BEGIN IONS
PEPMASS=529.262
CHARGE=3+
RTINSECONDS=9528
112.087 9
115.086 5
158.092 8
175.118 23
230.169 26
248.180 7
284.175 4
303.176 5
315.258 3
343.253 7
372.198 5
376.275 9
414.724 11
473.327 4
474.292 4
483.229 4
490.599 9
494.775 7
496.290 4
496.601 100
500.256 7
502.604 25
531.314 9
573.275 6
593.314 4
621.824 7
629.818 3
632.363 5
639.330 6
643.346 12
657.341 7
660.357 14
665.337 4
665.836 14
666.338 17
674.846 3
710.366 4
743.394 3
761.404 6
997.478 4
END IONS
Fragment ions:
y1+ 175.12
y3+ 303.18
b1+ 343.25
b2+ 474.29
b3+ 531.31
b4+ 660.36
b5+ 761.40
b7++ 494.78
y1-NH3+ 158.09
y4-H3PO4+ 372.20
y5-H3PO4+ 500.26
y8-H3PO4++ 414.72
y11-H3PO4++ 573.28
b5-H2O+ 743.39
b9-H3PO4++ 593.31
b10-H3PO4++ 621.82
b11-H3PO4++ 657.34
a1+ 315.26
a4+ 632.36
prec-H3PO4+++ 496.60
imm R-NH3 112.09
whole tag 230.17
Leading candidate: (+229.16)-LMGETARQS(+79.97)GAR (prob. 99%)
Mods: a TMT 6/10/11-plex tag on the N-terminus and phosphorylation on S9
Chemical formula: C58[13C]4H110N20[15N]O23PS
Calculated monoisotopic mass: 1584.7646 Da
Explained intensity: 67%
Backbone bonds with an ion: 8 of 11
Source protein: Uncharacterized protein (CHLRE_02g095149v5, A0A2K3E1X6)
Order taken from the database: A6-R7, Q8-S9, G10-A11

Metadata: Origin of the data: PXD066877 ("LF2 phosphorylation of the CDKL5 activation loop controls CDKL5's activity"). Sample origin: Chlamydomonas reinhardtii. Sample details: method: TMT 6-plex, Q Exactive Plus. Digestion was done with trypsin. The spectra were recorded with HCD fragmentation.